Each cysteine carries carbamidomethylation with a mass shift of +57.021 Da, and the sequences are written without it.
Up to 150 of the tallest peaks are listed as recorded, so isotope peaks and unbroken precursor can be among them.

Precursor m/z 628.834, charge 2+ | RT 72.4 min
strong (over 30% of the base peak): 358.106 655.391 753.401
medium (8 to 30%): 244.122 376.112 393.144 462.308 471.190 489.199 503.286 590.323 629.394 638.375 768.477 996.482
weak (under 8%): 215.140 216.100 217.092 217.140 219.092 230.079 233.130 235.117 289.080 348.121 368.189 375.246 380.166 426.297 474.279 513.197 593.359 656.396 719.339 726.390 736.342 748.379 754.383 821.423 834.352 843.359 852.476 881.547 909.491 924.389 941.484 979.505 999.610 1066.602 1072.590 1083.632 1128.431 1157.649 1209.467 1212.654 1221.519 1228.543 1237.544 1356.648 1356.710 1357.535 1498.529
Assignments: y6 at 655.391, y7 +L at 768.477, y8 +L at 881.547, y10 +DS at 1083.632, b2 +[Acetyl]-MD at 289.080, b3 +S at 376.112, b4 +L at 489.199, y10-NH3 at 1066.602, b3-H2O at 358.106, b4-H2O at 471.190, a3 at 348.121, int. PAAQ at 368.189, y6 isotope at 656.396
Peptide matches:
- [Acetyl]-MDSLLPAAQIR	0.98
Modifications: acetylation on the N-terminus | Molecular formula: C54H93N15O17S | Calculated mass: 1255.6595 Da | Matched intensity: 46% | Bonds covered: 5 of 10 | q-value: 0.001 | Precursor neutral mass: 1255.653 Da | Order not fixed by the main ion series: P6-R11

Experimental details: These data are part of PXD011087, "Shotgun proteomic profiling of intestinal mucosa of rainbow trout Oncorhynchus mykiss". Source species: Oncorhynchus mykiss. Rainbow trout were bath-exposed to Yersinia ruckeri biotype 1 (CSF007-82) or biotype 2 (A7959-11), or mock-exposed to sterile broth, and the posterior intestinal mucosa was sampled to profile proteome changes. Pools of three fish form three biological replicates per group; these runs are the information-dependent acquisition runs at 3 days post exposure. The sample: material: posterior intestinal mucosa; treatment: Yersinia ruckeri biotype 2 (A7959-11) bath exposure; time: 3 days post exposure; extract: FASP tryptic digest. Digestion enzyme: trypsin. The mass spectrometer used for acquisition was TripleTOF 5600.